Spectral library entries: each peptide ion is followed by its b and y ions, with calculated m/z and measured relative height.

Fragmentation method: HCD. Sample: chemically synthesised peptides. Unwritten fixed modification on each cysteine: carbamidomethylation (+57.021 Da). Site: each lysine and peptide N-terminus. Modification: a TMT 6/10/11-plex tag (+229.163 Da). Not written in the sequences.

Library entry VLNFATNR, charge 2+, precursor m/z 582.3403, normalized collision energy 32
175.119	85	y1
289.162	10	y2
329.239	53	b1
442.323	18	b2
461.247	9	y4
556.366	45	b3
608.315	10	y5
703.434	67	b4
722.358	36	y6
774.471	56	b5
835.442	100	y7
875.519	49	b6
989.562	50	b7

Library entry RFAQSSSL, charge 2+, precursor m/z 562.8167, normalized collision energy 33
132.102	22	y1
219.134	58	y2
366.721	21	b4^2
386.271	10	b1
410.237	28	b5^2
453.753	58	b6^2
497.269	100	b7^2
521.257	6	y5
604.377	9	b3
732.435	11	b4
819.467	11	b5
906.500	17	b6
993.531	9	b7

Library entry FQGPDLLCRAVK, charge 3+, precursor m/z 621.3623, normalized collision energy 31
351.745	2	y4^2
376.276	11	y1
377.239	8	b1
431.760	2	y5^2
475.344	8	y2
488.302	1	y6^2
505.297	9	b2
544.844	100	y7^2
546.381	11	y3
562.319	4	b3
602.358	3	y8^2
650.884	3	y9^2
658.853	8	b9^2
659.371	4	b4
679.395	12	y10^2
694.371	2	b10^2
743.424	12	y11^2
774.398	50	b5
887.482	10	b6
1000.567	10	b7
1160.597	1	b8

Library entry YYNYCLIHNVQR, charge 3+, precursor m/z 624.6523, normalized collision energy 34
175.119	23	y1
303.178	4	y2
327.178	53	y5^2
383.720	11	y6^2
393.234	10	b1
402.246	13	y3
516.289	57	y4
556.297	9	b2
653.348	100	y5
670.340	70	b3
678.834	9	b8^2
735.856	7	b9^2
766.432	43	y6
833.403	40	b4
879.516	24	y7
993.434	32	b5
1039.547	8	y8
1106.518	19	b6
1219.602	9	b7

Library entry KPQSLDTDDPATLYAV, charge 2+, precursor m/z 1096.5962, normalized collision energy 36
189.123	2	y2
587.428	25	b1
672.382	23	b8^2
729.896	100	b9^2
778.422	15	b10^2
812.539	2	b3
813.941	23	b11^2
864.464	11	b12^2
899.571	2	b4
921.006	3	b13^2
1012.656	2	b5
1127.682	4	b6
1228.730	1	b7
1343.757	3	b8
1458.784	9	b9

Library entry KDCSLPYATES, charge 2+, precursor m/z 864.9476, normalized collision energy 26
235.092	3	y2
336.140	5	y3
407.177	3	y4
531.805	64	b5^2
580.331	21	b6^2
587.428	4	b1
661.863	76	b7^2
667.293	39	y6
697.381	100	b8^2
702.455	13	b2
747.905	53	b9^2
780.377	3	y7
812.426	73	b10^2
862.486	2	b3
949.518	10	b4
1027.440	1	y9
1062.602	48	b5
1322.718	5	b7
1393.755	6	b8

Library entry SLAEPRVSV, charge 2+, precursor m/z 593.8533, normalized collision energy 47
118.086	6	y1
205.118	18	y2
317.202	56	b1
430.286	67	b2
442.264	17	b6^2
460.288	3	y4
501.323	92	b3
535.314	3	b8^2
557.341	100	y5
630.366	95	b4
686.383	2	y6
727.419	5	b5
757.420	5	y7
870.504	5	y8

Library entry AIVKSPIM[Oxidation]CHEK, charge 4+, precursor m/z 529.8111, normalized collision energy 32
321.692	39	y3^2
376.276	56	y1
401.708	22	y4^2
414.291	6	b2
435.812	22	b4^2
475.225	17	y5^2
479.328	56	b5^2
505.318	100	y2
537.975	11	b10^3
580.990	17	b11^3
584.397	89	b7^2
642.377	39	y3
657.915	39	b8^2
737.930	22	b9^2
802.408	17	y4

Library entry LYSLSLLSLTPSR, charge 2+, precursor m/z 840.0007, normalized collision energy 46
175.119	64	y1
262.151	5	y2
343.254	100	b1
359.204	42	y3
460.251	12	y4
506.318	53	b2
573.336	7	y5
593.350	67	b3
660.367	9	y6
706.434	39	b4
773.452	6	y7
793.466	73	b5
886.536	4	y8
906.550	23	b6
973.568	6	y9
1019.634	7	b7
1086.652	3	y10
1106.666	4	b8
1173.684	5	y11
1336.747	5	y12

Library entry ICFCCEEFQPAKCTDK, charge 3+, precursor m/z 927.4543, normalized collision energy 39
343.254	52	b1
376.276	100	y1
491.303	12	y2
503.285	42	b2
555.323	11	y5^2
590.842	2	y6^2
592.350	13	y3
639.368	56	y7^2
650.353	22	b3
703.397	4	y8^2
752.381	26	y4
776.932	6	y9^2
810.384	21	b4
841.453	4	y10^2
905.974	2	y11^2
970.415	10	b5
985.989	1	y12^2
1014.991	4	b12^2
1066.005	2	y13^2
1099.457	14	b6
1109.639	7	y5
1139.539	2	y14^2
1180.676	3	y6
1203.044	4	b15^2
1228.500	21	b7
1277.729	22	y7
1375.568	7	b8
1405.787	1	y8
1503.627	5	b9

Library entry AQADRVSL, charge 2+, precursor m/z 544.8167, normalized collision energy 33
132.102	11	y1
219.134	54	y2
301.207	37	b1
318.202	4	y3
386.219	100	b5^2
429.266	32	b2
435.753	22	b6^2
474.303	98	y4
479.269	47	b7^2
500.303	23	b3
589.330	8	y5
615.330	98	b4
660.367	13	y6
771.431	3	b5
788.426	27	y7

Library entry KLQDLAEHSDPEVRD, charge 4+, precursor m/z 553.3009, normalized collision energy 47
290.146	2	y2
294.218	6	b1^2
308.158	1	y5^2
350.760	6	b2^2
389.214	19	y3
414.789	7	b3^2
472.302	100	b4^2
518.257	2	y4
528.845	17	b5^2
564.363	10	b6^2
587.428	2	b1
615.310	26	y5
628.884	5	b7^2
817.369	1	y7
943.598	2	b4